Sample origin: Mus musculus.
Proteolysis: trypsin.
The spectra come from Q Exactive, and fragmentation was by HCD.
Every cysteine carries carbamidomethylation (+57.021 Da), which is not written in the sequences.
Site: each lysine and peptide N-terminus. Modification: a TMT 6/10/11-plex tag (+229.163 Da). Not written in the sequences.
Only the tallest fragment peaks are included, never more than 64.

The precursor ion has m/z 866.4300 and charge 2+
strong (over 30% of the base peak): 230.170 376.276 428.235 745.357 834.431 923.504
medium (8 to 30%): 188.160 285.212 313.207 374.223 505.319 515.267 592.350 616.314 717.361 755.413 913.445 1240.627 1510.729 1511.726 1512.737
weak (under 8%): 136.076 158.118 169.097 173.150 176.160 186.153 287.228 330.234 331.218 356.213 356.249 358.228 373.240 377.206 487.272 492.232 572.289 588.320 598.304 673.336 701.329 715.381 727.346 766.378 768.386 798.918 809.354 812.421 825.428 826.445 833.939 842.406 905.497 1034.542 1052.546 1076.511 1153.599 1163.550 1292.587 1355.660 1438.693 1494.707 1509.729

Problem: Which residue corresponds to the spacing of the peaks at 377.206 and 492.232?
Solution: The interval measures 115.026 and matches aspartate (D), residue mass 115.027.

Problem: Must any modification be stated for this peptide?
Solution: Yes, it is modified: oxidation on M1.

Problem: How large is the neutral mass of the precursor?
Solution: 1730.845 Da [(m/z − 1.00728) × 2].

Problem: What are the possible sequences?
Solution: M[Oxidation]DSTEPAYSEK
Conf.: confident, 99%
Close rivals: none

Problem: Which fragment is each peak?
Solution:
imm. Y	136.076
intact tag	230.170
y(1)	376.276
b(1)	377.206
b(2)-CH4SO	428.235
b(2)	492.232
y(2)	505.319
b(3)-CH4SO	515.267
y(3)	592.350
b(4)-CH4SO	616.314
b(5)-CH4SO	745.357
y(4)	755.413
b(5)	809.354
y(5)	826.445
precursor-CH4SO^2	834.431
b(6)-CH4SO	842.406
y(6)-H2O	905.497
b(7)-CH4SO	913.445
y(6)	923.504
y(7)-H2O	1034.542
y(7)	1052.546
b(8)-CH4SO	1076.511
y(8)	1153.599
y(9)	1240.627
b(10)-CH4SO	1292.587
y(10)	1355.660

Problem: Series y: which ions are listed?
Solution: y1, y2, y3, y4, y5, y6, y7, y8, y9 and y10.

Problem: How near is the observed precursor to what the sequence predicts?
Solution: The m/z should be 866.4292 in theory, so the error is +0.9 ppm.

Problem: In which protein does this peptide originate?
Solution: Elongation factor 1-alpha 2 (Eef1a2, P62631), residues 155 to 165.